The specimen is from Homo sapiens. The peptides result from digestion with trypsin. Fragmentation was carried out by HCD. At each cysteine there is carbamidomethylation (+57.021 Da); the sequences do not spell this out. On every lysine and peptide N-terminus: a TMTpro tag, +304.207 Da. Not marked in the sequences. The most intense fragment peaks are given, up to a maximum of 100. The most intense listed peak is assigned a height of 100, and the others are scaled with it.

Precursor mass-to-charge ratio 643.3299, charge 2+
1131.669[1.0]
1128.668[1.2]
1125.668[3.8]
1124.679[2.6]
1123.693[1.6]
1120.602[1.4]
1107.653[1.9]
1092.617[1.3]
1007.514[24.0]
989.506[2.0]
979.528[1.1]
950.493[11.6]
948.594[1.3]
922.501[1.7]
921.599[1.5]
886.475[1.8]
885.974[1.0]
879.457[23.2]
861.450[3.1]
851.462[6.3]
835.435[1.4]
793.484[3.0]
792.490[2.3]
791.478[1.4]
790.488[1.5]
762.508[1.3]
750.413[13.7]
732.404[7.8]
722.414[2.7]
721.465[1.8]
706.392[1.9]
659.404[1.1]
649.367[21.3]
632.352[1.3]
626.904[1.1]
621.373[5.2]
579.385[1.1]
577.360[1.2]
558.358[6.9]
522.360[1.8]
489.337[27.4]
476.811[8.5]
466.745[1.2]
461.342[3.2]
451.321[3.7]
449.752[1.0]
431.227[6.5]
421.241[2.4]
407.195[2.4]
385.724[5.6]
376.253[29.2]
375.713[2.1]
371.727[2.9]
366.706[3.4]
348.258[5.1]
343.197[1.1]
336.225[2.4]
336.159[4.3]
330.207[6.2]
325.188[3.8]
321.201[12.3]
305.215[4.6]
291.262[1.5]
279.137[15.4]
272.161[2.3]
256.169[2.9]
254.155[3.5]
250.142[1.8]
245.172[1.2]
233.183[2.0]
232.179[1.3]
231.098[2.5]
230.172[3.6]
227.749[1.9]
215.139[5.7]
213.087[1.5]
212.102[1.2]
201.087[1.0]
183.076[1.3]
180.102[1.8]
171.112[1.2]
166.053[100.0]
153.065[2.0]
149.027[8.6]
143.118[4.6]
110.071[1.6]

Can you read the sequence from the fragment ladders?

Precursor m/z 643.3299, charge 2+, neutral mass 1284.645 Da.

y-ion ladder, read starting at the C-terminus, from H2O plus a proton (19.018):
y1 166.053: +147.035 = M(+15.99)
y2 279.137: +113.084 = L/I
y3 336.159: +57.022 = G
y4 407.195: +71.036 = A
MH+ - last y ion: 878.46 = a gap (residues unknown)

Reading from the N-terminal end, the b series starts at a proton (1.007):
b1 376.253: +375.246 = A with the terminal +304.21
b2 489.337: +113.084 = L/I
b3 649.367: +160.030 = C(+57.02)
b4 750.413: +101.046 = T
b5 879.457: +129.044 = E
b6 950.493: +71.036 = A
b7 1007.514: +57.021 = G
b8 1120.602: +113.088 = L/I
How far from the last b ion to MH+ minus water? 147.04 = M(+15.99)

Result: AICTEAGLM(ox), 1284.638 Da (calculated). These steps cannot tell L from I.

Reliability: 99%
Peak annotations: internal GL-CO at 143.118, y(1) at 166.053, internal GL at 171.112, internal EA-H2O at 183.076, internal EA at 201.087, internal TE-H2O at 213.087, y(2)-CH4SO at 215.139, internal TE at 231.098, y(3)-CH4SO at 272.161, y(2) at 279.137, intact tag at 305.215, y(3) at 336.159, y(4)-CH4SO at 343.197, a(1) at 348.258, b(1) at 376.253, y(4) at 407.195, a(2) at 461.342, b(2) at 489.337, a(3) at 621.373, b(3) at 649.367, a(4) at 722.414, b(4)-H2O at 732.404, b(4) at 750.413, a(5) at 851.462, b(5)-H2O at 861.450, b(5) at 879.457, a(6) at 922.501, b(6) at 950.493, b(7)-H2O at 989.506, b(7) at 1007.514, b(8) at 1120.602